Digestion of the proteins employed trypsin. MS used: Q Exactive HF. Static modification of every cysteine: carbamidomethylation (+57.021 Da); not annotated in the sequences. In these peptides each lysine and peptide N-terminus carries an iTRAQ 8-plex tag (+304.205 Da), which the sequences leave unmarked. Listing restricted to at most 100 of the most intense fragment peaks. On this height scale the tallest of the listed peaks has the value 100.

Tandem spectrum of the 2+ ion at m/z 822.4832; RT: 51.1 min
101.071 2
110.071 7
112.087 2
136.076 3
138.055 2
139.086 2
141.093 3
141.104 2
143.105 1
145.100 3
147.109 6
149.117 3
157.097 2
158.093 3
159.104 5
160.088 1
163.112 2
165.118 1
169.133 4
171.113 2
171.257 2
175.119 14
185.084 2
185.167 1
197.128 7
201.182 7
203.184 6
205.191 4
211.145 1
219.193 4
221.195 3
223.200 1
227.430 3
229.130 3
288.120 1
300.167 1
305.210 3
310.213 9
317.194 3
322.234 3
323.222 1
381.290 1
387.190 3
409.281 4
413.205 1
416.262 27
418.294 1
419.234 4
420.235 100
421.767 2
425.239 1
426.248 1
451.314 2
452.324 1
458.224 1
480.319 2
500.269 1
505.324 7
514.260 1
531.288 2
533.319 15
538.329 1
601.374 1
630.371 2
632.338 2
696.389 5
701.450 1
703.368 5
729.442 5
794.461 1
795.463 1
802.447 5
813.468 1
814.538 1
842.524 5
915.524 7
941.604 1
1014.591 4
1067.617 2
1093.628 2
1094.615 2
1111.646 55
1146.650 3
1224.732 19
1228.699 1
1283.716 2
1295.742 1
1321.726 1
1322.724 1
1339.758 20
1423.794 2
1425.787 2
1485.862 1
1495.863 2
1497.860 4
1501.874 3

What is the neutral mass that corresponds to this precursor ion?
The neutral mass is 1642.952 Da, from (m/z − 1.00728) × 2.

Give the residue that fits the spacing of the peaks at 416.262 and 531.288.
The gap comes to 115.026. The residue that fits is aspartate (D), residue mass 115.027.

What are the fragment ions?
{"y1 +R": 175.119, "y3 +AA": 317.194, "y4 +V": 416.262, "y5 +D": 531.288, "y6 +T": 632.338, "y7 +A": 703.368, "y8 +V": 802.447, "y9 +L": 915.524, "y10 +V": 1014.591, "y11 +P": 1111.646, "y12 +I": 1224.732, "b1 +D": 420.235, "b2 +I": 533.319, "b3 +P": 630.371, "b4 +V": 729.442, "b5 +L": 842.524, "b6 +V": 941.604, "b9 +ATD": 1228.699, "y1-NH3": 158.093, "y2-NH3": 229.130, "y3-NH3": 300.167, "y5-NH3": 514.260, "y11-H2O": 1093.628, "y11-NH3": 1094.615, "a2": 505.324, "a4": 701.450, "a5": 814.538, "p-H2O(2+)": 813.468, "int(PV-CO)": 169.133, "int(VA)": 171.113, "int(PV)": 197.128, "int(IP)": 211.145, "int(ATD)": 288.120, "int(IPV)": 310.213, "int(VATD)": 387.190, "int(PVLV)": 409.281, "int(PVLVA)": 480.319, "imm. R-NH3": 112.087, "cleaved tag": 305.210}

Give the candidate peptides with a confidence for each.
DIPVLVATDVAAR
Confidence: 0.99
Next best: -

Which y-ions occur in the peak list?
y1, y3, y4, y5, y6, y7, y8, y9, y10, y11 and y12.

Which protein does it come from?
ATP-dependent RNA helicase DDX42 (DDX42, A0A452EKZ7), residues 548 to 560 (not unique: other genes encoding it, 1).

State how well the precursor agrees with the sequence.
m/z calculated: 822.4853. Resulting error: -2.6 ppm.

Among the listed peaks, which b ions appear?
b1, b2, b3, b4, b5, b6 and b9.